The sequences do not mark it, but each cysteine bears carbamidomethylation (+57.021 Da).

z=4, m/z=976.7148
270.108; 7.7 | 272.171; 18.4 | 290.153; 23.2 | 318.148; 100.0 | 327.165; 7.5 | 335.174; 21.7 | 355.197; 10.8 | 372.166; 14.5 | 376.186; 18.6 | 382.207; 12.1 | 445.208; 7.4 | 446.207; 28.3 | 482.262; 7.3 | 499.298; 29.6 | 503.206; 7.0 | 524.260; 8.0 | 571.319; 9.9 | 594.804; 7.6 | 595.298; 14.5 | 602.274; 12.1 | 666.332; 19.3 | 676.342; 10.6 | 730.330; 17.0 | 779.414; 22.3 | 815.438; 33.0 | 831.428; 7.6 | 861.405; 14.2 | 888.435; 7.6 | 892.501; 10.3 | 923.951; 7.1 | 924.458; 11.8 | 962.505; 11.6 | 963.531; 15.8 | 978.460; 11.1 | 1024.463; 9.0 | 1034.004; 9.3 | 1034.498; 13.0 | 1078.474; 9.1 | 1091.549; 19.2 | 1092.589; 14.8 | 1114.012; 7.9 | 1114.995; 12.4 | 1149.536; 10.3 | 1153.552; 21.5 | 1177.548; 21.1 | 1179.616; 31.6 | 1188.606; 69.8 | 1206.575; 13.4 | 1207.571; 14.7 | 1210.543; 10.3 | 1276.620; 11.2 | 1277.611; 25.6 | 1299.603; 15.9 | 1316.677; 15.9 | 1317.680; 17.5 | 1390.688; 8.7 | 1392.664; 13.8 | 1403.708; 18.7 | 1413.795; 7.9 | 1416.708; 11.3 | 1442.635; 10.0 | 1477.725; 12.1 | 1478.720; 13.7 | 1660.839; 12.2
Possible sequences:
1) M[+15.9949]GLQPDGIVGHSVGELACGYADGSLSHSEAILAAYWR | 99%
Elemental formula: C170H259N47O55S2 | Share of listed intensity explained: 45% | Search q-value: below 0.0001 | Stretches of unproven order: M1-L3, P5-L16, G19-Y20, G23-L25, Y35-R37
Peak labels: 270.108 (internal PDG), 290.153 (a3), 318.148 (b3), 382.207 (b4-CH4SO), 446.207 (b4), 482.262 (internal PDGIV), 524.260 (y3), 595.298 (y4), 666.332 (y5), 779.414 (y6), 888.435 (y16++), 892.501 (y7), 923.951 (y17++), 924.458 (y17++ M+1), 963.531 (y8), 1034.004 (y19++), 1034.498 (y19++ M+1), 1092.589 (y9), 1114.012 (y20++), 1149.536 (y21++), 1153.552 (y33+++), 1179.616 (y10), 1316.677 (y11), 1317.680 (y11 M+1), 1403.708 (y12), 1660.839 (y15)

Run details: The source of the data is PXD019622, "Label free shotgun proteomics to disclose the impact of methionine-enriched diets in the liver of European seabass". The sample under study is from Dicentrarchus labrax. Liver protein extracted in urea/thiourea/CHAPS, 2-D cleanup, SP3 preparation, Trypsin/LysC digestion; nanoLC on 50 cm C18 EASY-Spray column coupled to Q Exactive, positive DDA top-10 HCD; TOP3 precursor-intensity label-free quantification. Sample conditions: material: liver; time: 85 days of feeding. Proteins were proteolysed with trypsin. Instrument of acquisition: Q Exactive.